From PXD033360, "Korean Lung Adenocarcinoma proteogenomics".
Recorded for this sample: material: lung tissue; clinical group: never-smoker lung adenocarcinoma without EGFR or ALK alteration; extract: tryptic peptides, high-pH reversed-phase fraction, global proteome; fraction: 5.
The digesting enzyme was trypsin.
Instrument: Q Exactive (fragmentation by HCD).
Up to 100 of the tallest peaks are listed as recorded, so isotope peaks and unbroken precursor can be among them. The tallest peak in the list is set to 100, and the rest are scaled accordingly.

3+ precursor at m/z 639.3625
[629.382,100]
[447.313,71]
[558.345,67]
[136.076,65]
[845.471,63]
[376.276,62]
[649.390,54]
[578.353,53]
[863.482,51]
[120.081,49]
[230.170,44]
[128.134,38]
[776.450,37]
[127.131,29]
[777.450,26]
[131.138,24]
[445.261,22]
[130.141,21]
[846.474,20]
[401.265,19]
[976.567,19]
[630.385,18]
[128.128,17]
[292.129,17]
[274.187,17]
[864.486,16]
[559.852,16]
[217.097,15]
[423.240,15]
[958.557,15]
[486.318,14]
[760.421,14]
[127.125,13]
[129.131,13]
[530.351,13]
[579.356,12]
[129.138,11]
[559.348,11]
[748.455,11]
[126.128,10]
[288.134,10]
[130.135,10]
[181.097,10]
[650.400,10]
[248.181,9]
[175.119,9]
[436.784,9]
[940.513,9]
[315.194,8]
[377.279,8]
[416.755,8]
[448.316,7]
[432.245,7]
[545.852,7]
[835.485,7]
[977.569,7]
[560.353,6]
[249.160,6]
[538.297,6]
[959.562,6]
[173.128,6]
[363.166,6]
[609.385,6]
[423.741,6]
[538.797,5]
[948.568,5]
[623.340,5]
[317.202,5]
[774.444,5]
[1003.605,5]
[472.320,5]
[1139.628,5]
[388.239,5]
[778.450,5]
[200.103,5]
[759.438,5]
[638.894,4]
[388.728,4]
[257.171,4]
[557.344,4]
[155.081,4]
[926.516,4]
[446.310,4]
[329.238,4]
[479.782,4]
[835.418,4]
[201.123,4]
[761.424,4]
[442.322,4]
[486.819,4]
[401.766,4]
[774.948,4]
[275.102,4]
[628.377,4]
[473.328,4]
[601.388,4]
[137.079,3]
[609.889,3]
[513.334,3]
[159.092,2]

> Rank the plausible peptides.
[TMT6plex]-SAGLAFSLYQAMAK[TMT6plex]
Posterior probability: 99%

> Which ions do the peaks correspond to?
376.276: y1
447.313: y2
578.353: y3
649.390: y4
940.513: y6
317.202: b1
388.239: b2
445.261: b3
558.345: b4
629.382: b5
776.450: b6
863.482: b7
976.567: b8
1139.628: b9
760.421: y5-NH3
845.471: b7-H2O
958.557: b8-H2O
530.351: a4
601.388: a5
748.455: a6
835.485: a7
948.568: a8
173.128: internal-SL-CO
200.103: internal-QA
201.123: internal-SL
292.129: internal-YQ
363.166: internal-YQA
120.081: immonium F
136.076: immonium Y
230.170: tag ion
126.128: reporter
127.125: reporter
127.131: reporter
128.128: reporter
128.134: reporter
129.131: reporter
129.138: reporter
130.135: reporter
130.141: reporter
131.138: reporter
137.079: immonium Y iso1
377.279: y1 iso1
448.316: y2 iso1
559.348: b4 iso1
560.353: b4 iso2
579.356: y3 iso1
630.385: b5 iso1
761.424: y5-NH3 iso1
777.450: b6 iso1
778.450: b6 iso2
846.474: b7-H2O iso1
864.486: b7 iso1
959.562: b8-H2O iso1
977.569: b8 iso1

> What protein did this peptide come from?
Serpin H1 (SERPINH1, P50454), residues 47 to 60.